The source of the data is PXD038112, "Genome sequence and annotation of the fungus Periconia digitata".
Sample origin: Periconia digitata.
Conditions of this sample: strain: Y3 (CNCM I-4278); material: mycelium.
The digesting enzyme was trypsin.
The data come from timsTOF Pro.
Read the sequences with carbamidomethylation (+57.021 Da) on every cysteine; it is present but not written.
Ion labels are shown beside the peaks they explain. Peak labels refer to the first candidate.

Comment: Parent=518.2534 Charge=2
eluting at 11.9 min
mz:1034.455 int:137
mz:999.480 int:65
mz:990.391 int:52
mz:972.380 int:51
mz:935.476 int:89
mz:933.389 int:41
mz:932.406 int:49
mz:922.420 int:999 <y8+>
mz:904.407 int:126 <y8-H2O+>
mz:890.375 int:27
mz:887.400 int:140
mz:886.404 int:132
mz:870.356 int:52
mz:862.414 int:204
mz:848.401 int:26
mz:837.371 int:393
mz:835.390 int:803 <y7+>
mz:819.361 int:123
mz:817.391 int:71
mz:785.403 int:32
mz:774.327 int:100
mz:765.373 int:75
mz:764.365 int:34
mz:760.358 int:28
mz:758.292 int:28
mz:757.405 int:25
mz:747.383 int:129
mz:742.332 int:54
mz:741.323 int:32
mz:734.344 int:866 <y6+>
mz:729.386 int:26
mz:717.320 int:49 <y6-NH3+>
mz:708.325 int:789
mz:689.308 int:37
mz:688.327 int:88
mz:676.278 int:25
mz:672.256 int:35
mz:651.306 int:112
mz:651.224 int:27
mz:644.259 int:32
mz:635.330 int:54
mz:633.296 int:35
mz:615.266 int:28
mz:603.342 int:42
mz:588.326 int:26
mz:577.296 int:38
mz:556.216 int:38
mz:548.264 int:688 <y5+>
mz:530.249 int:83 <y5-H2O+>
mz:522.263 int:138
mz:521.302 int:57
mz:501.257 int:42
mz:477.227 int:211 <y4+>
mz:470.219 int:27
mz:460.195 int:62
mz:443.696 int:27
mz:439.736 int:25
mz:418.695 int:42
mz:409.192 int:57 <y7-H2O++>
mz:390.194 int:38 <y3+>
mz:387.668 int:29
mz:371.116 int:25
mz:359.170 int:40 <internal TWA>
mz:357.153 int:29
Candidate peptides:
1. LSTWASENK, secure, 99%
Calculated monoisotopic mass: 1034.5033 Da; Mass error: -10.6 ppm; From protein: Uncharacterized protein (PDIGIT_LOCUS7225, A0A9W4UDG2); Residues: 31-39; Precursor neutral mass: 1034.492 Da